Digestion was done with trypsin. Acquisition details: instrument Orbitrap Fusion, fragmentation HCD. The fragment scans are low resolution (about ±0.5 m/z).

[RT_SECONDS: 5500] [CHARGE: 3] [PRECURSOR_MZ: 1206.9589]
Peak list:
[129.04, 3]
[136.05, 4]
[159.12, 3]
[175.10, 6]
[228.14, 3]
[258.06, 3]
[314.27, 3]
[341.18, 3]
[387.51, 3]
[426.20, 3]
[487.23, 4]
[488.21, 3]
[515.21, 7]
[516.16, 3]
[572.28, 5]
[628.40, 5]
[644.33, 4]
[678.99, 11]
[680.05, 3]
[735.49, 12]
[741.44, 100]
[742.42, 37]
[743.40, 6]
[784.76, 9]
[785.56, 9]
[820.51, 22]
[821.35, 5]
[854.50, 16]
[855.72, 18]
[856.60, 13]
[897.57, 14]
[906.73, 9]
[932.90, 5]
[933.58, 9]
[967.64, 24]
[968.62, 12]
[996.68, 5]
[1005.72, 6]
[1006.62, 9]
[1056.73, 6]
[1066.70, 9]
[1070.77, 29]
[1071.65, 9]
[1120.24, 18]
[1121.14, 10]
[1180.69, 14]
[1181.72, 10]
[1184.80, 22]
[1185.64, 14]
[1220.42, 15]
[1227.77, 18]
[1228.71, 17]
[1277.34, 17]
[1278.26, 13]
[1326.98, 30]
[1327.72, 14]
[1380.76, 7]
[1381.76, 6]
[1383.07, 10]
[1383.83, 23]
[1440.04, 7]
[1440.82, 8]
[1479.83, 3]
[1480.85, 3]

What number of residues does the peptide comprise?
It contains 33 residues.

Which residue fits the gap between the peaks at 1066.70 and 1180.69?
Gap 113.99: asparagine (N), residue mass 114.04.

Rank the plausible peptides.
1) MVFHPEREGGSEIVAATAQEVEANVLIPQEVLR (99%)

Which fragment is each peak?
y1 (175.10), y3 (387.51), y5 (644.33), y7 (854.50), y8 (967.64), y9 (1066.70), y10 (1180.69), y12 (1380.76), y13 (1479.83), b4 (515.21), b7 (897.57), b11 (1227.77), b12++ (678.99), b13++ (735.49), b15++ (820.51), b16++ (855.72), b17++ (906.73), b20++ (1070.77), b21++ (1120.24), b22++ (1184.80), b23++ (1220.42), b24++ (1277.34), b25++ (1326.98), b26++ (1383.07), a4 (487.23), y6 or b6 (741.44), y8 isotope (968.62), y10 isotope (1181.72), b11 isotope (1228.71), y12 isotope (1381.76), y13 isotope (1480.85)

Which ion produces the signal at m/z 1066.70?
Peak m/z 1066.70 -> y9: the last 9 residues (VLIPQEVLR), charge 1+.

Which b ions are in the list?
b4, b7, b11, b12, b13, b15, b16, b17, b20, b21, b22, b23, b24, b25 and b26.

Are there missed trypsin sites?
The number of missed sites is 1: after R7.